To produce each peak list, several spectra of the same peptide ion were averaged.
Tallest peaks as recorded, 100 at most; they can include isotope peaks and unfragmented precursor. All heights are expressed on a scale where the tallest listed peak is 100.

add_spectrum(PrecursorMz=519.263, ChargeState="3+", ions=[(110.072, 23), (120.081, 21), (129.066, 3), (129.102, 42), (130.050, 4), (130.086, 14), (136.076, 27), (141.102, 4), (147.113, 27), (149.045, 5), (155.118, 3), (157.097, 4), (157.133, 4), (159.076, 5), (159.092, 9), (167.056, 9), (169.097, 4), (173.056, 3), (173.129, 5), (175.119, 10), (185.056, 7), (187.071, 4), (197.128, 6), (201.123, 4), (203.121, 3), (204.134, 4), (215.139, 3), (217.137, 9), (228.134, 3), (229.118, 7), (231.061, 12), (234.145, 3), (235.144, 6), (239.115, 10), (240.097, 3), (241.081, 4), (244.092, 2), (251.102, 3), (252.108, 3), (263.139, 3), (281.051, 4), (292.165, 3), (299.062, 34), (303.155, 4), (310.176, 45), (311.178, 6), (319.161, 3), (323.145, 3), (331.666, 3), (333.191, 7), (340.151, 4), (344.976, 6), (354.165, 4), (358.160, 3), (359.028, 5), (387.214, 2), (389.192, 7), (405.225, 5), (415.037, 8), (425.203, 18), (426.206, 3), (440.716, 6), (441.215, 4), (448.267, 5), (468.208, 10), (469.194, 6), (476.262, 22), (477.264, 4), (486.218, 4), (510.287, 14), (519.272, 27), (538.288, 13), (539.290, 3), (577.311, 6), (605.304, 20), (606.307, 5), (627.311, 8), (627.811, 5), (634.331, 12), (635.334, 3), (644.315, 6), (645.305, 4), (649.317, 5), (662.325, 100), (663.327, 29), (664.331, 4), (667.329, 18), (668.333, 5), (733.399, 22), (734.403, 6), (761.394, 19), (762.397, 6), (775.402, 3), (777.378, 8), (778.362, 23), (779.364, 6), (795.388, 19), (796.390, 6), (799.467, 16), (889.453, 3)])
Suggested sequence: RFTAEGVQEIDYK
Match confidence: near certain
Modifications: none
Formula: C69H106N18O23
Calculated mass: 1554.7678 Da
Explained intensity: 66%
Organism: Escherichia coli
Fragment annotation: 120.08 -> imm(F), 129.10 -> y1-H2O, 130.09 -> y1-NH3, 136.08 -> imm(Y), 147.11 -> y1, 157.10 -> int GV, 159.08 -> int EG-CO, 187.07 -> int EG, 201.12 -> int ID-CO, 228.13 -> int VQ, 229.12 -> int ID, 292.17 -> y2-H2O, 303.16 -> b5^2+, 310.18 -> y2, 311.18 -> y2 iso1, 331.67 -> b6^2+, 340.15 -> int EID-H2O, 358.16 -> int EID, 387.21 -> b3-H2O, 389.19 -> y6-H2O^2+, 405.23 -> b3, 425.20 -> y3, 426.21 -> y3 iso1, 448.27 -> a4, 476.26 -> b4, 477.26 -> b4 iso1, 486.22 -> int QEID, 538.29 -> y4, 539.29 -> y4 iso1, 577.31 -> a5, 605.30 -> b5, 606.31 -> b5 iso1, 634.33 -> a6, 635.33 -> a6 iso1, 644.32 -> b6-H2O, 645.31 -> b6-NH3, 649.32 -> y5-H2O, 662.33 -> b6, 663.33 -> b6 iso1, 664.33 -> b6 iso2, 667.33 -> y5, 668.33 -> y5 iso1, 733.40 -> a7, 734.40 -> a7 iso1, 761.39 -> b7, 762.40 -> b7 iso1, 777.38 -> y6-H2O, 778.36 -> y6-NH3, 779.36 -> y6-NH3 iso1, 795.39 -> y6, 796.39 -> y6 iso1, 889.45 -> b8

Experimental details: Organism(s): Escherichia coli. Method used for fragmentation: HCD.